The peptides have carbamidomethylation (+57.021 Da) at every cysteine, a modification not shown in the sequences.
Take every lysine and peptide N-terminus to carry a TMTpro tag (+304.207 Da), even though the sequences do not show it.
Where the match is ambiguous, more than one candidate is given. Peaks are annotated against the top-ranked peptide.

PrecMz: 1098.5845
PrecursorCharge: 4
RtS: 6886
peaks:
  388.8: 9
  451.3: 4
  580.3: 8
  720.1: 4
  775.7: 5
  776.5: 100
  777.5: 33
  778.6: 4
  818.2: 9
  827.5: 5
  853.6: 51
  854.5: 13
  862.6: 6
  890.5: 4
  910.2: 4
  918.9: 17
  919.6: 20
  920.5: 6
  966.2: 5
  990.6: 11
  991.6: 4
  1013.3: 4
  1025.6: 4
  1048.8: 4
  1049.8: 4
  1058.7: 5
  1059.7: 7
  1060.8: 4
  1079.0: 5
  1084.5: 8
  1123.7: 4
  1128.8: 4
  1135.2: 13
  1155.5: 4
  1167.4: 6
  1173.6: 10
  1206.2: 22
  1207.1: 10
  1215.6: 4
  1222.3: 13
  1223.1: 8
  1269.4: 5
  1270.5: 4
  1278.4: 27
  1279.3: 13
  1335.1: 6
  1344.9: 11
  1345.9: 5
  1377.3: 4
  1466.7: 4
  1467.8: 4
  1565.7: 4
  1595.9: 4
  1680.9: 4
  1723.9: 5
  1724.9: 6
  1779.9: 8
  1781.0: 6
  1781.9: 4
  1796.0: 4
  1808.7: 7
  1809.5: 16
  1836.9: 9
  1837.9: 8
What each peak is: 776.5 (y(4)) | 853.6 (b(12)-H2O(2+)) | 777.5 (y(4) 13C) | 1278.4 (y(20)(2+)) | 1222.3 (b(19)-H2O(2+)) | 1344.9 (b(21)(2+)) | 990.6 (y(6)) | 1836.9 (b(13)) | 388.8 (y(4)(2+)) | 1837.9 (b(13) 13C) | 580.3 (y(2)) | 1084.5 (b(6)) | 1059.7 (b(16)(2+)) | 1724.9 (b(12) 13C) | 1723.9 (b(12)) | 966.2 (y(14)(2+)) | 1128.8 (y(17)-H2O(2+)) | 991.6 (y(6) 13C) | 451.3 (y(1))
Proposed sequence: NQFQDFPEQLTALPALETINLEENEIVDVPVEK
Conf.: very likely, 90%
Theoretical neutral mass: 4390.3081 Da | Intensity explained: 51% | Backbone bonds with an ion: 10 of 32 | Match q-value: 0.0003 | Residues whose order the peaks leave open: N1-F6, P7-A12, P14-L16, E17-I19, N20-L21, E22-V27, D28-V29, P30-V31

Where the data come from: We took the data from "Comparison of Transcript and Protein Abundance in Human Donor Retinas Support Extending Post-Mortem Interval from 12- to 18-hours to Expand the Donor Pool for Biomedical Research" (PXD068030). organism=Homo sapiens. Sample conditions: material: retina (macular punch inferior to fovea); mixed in multiplex: post-mortem interval 12 h and 18 h, 7 donors; fraction: high pH fraction 25% acetonitrile. Enzyme used for proteolysis: trypsin. Mass spectrometer Orbitrap Eclipse, fragmentation CID. MS2 resolution: low (0.5 m/z tolerance).